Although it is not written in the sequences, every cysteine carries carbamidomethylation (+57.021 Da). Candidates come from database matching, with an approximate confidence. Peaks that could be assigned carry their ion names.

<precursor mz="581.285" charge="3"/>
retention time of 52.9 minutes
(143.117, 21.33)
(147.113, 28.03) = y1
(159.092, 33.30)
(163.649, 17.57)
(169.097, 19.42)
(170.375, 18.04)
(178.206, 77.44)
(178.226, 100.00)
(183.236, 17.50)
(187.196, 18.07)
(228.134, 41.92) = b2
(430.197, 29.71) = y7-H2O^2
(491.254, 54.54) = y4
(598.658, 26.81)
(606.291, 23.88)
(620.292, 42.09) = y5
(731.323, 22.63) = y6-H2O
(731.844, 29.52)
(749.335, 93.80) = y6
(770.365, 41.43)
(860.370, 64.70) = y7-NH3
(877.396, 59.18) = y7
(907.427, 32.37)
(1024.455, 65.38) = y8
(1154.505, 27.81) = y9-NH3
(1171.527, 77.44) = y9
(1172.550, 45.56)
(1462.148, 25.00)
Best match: INTK[GG]FFQEENTEK - near certain
Modifications: a diglycine remnant of ubiquitin on K4; Molecular formula: C76H116N20O27; Calculated mass: 1740.8319 Da; Share of listed intensity explained: 53%; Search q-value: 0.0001; Neutral mass: 1740.833 Da; Stretches of unproven order: I1-N2, T3-K4, N10-E12

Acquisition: Taxon: Homo sapiens. Conditions of this sample: strain: HEK293T; material: cells; genotype: mysterin RING finger mutant (H4014N) overexpression; extract: K-ε-GG ubiquitin remnant peptide enrichment. Protease used: trypsin. Data were collected with HCD fragmentation on Orbitrap Fusion Lumos.